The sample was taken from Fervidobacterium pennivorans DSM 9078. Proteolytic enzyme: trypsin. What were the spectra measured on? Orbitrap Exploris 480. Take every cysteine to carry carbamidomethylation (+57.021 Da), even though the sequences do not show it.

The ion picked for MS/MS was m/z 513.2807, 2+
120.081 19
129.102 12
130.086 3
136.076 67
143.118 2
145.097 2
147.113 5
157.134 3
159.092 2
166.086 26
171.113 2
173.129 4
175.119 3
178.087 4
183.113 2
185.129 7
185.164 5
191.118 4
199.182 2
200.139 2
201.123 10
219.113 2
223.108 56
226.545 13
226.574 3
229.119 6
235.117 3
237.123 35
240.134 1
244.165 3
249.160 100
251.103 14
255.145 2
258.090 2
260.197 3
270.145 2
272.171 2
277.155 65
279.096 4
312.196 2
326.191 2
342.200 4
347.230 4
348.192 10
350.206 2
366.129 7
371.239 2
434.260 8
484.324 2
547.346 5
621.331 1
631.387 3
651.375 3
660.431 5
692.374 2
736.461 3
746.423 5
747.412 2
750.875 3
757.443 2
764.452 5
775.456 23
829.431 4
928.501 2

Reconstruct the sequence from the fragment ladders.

From precursor m/z 513.2807 and charge 2+, the neutral mass comes to 1024.547 Da.

y ladder as read from the C-terminus, with water plus a proton (19.018) as the base:
y1 147.113: +128.095 = K
y2 260.197: +113.084 = L/I
y3 347.230: +87.033 = S
y4 434.260: +87.030 = S
y5 547.346: +113.086 = L/I
y6 660.431: +113.085 = L/I
y7 775.456: +115.025 = D
What is left from the last y ion to MH+: 250.10 = a mass that would fit S + Y

The b ladder begins at 1.007 (a proton) and is read from the N-terminus:
b2 251.103: +250.096 = a mass that would fit S + Y
b3 366.129: +115.026 = D

Putting the steps together: [250.096]DLLSSLK. This is not a full sequence. Mass does not tell L from I, so L stands for either.

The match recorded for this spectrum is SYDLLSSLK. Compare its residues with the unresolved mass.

The gap of 250.096 is SY, calculated 250.095.
The whole peptide comes to 1024.544 Da, against 1024.547 measured.

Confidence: confident
Assignments: 129.102: y1-H2O, 130.086: y1-NH3, 136.076: imm Y, 147.113: y1, 223.108: a2, 251.103: b2, 260.197: y2, 342.200: int. DLL, 347.230: y3, 366.129: b3, 434.260: y4, 547.346: y5, 660.431: y6, 757.443: y7-H2O, 775.456: y7